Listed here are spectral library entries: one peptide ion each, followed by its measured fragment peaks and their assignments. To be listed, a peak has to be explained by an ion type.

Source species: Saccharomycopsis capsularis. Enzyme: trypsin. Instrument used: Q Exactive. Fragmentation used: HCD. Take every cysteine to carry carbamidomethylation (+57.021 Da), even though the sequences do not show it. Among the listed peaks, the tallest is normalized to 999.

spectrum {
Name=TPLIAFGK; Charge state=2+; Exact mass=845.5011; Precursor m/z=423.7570
mass	Rel. Int.	Annotation
120.0802	313	Imm-F
129.1015	623	y1-H2O
130.0856	280	y1-NH3
147.1118	346	y1
171.1118	530	a2
183.1481	930	internal PL-CO
186.1227	182	y2-H2O
199.1064	362	b2
199.1794	219	internal LI-CO
204.1328	810	y2
211.1423	557	internal PL
227.1745	170	internal LI
294.1787	106	b3-H2O
298.2114	167	internal LIA
312.1903	178	b3
324.2281	133	internal PLI
351.2004	728	y3
373.2313	999	y7 2+
395.2629	109	internal PLIA
414.7491	96	precursor-H2O 2+
535.3201	757	y5
648.4035	679	y6
745.4519	167	y7
}
Match probability: 0.99

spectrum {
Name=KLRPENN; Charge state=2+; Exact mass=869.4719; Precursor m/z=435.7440
mass	Rel. Int.	Annotation
133.0604	999	y1
230.0769	226	y2-NH3
247.1032	175	y2
361.2028	186	b6-NH3 2+
398.2858	216	b3
427.2279	375	precursor-NH3 2+
473.2014	178	y4
607.3604	232	b5-NH3
612.2734	312	y5-NH3
624.3824	228	b5
629.2964	461	y5
721.4020	182	b6-NH3
725.3560	911	y6-NH3
738.4225	247	b6
742.3796	739	y6
}
Match probability: 0.98

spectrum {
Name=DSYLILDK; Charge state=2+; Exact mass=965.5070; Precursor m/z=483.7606
mass	Rel. Int.	Annotation
129.1022	207	y1-H2O
130.0862	114	y1-NH3
136.0755	999	Imm-Y
147.1125	242	y1
175.0711	360	a2
185.0562	27	b2-H2O
199.1802	118	internal LI-CO
201.1227	35	internal LD-CO
203.0659	100	b2
227.1748	147	internal LI
229.1194	35	internal LD
244.1313	49	y2-H2O
249.1596	100	internal YL-CO
262.1396	335	y2
277.1548	129	internal YL
342.2029	35	internal ILD
348.1190	129	b3-H2O
366.1301	42	b3
375.2236	315	y3
488.3071	205	y4
601.3930	201	y5
764.4570	90	y6
}
Match probability: 0.99

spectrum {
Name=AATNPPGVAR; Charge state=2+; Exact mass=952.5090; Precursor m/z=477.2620
mass	Rel. Int.	Annotation
115.0863	192	a2
125.0703	26	b2-H2O
143.0812	210	b2
155.0814	65	internal PG
175.1185	121	y1
188.1034	31	internal TN-CO
198.0873	103	internal TN-H2O
212.1035	32	internal NP
216.0966	204	internal TN
226.1181	161	b3-H2O
244.1290	86	b3
246.1565	41	y2
250.1522	183	y5 2+
295.1393	125	internal TNP-H2O
298.6785	751	y6 2+
313.1495	37	internal TNP
340.1629	67	b4-H2O
355.7010	23	y7 2+
402.2433	113	y4
422.2393	27	internal PPGVA
499.2964	583	y5
579.3227	84	y6-NH3
596.3489	999	y6
710.3922	99	y7
811.4420	60	y8
}
Match probability: 0.99

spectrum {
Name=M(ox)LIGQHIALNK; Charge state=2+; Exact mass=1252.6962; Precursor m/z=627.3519
mass	Rel. Int.	Annotation
110.0710	547	Imm-H
129.1017	810	y1-H2O
130.0862	218	y1-NH3
147.1119	244	y1
197.1283	218	b2-CH4SO
233.1310	999	a2
261.1258	479	b2
261.1534	323	y2
310.2112	221	b3-CH4SO
323.1439	185	internal GQH
374.2075	182	b3
445.2743	287	y4
880.4846	280	y8
993.5703	249	y9
}
Match probability: 0.99